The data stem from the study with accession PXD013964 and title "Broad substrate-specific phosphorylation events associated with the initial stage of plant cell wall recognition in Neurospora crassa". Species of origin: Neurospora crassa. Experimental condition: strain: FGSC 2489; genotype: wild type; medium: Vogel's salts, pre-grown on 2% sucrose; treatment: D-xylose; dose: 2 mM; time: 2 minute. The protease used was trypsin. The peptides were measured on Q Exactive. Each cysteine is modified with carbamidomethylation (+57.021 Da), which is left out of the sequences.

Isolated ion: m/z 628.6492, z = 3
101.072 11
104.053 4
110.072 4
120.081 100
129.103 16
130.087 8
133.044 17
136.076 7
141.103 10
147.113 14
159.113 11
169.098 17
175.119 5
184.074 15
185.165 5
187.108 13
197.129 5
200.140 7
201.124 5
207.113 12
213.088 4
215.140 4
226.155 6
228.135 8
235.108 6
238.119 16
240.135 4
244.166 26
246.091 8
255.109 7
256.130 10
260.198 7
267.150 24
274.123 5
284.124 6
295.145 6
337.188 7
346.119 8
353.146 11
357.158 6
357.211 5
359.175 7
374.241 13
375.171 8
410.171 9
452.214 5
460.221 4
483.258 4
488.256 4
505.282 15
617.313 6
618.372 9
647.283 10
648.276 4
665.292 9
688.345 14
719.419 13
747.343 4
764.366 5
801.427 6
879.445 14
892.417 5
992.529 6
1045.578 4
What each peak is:
101.07,immonium Q
104.05,immonium M
120.08,immonium F
129.10,y1-18
130.09,y1-17
133.04,immonium C(cam)
141.10,internal PA-28
147.11,y1
159.11,internal SV-28
169.10,internal PA
187.11,internal SV
197.13,internal TL-18
200.14,internal VQ-28
213.09,internal DP
215.14,internal TL
228.14,internal VQ
238.12,internal PAS-18
246.09,internal MN
256.13,internal PAS
260.20,y2
267.15,a2
274.12,internal LC
284.12,internal DPA
295.15,b2
357.16,internal LCT-18
357.21,y3-17
359.18,internal LMN
374.24,y3
375.17,internal LCT
410.17,b3
460.22,internal TLMN
483.26,internal PASVQ
488.26,y4-17
505.28,y4
618.37,y5
647.28,b6-18
665.29,b6
719.42,y6
764.37,b7
879.45,y7
892.42,b8
992.53,y8
Top candidate: FFDPASVQLCTLMNIK
Est. probability: 0.99
Lower-ranked matches: nothing close
Mods: only the fixed ones
Calculated monoisotopic mass: 1882.9321 Da
Bond coverage: 12 of 15
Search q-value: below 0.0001
Source protein: biotin synthase (bio-1, Q7RXK2)
Species: Neurospora crassa
Neutral mass: 1882.926 Da
Residues the ladder does not order: P4-S6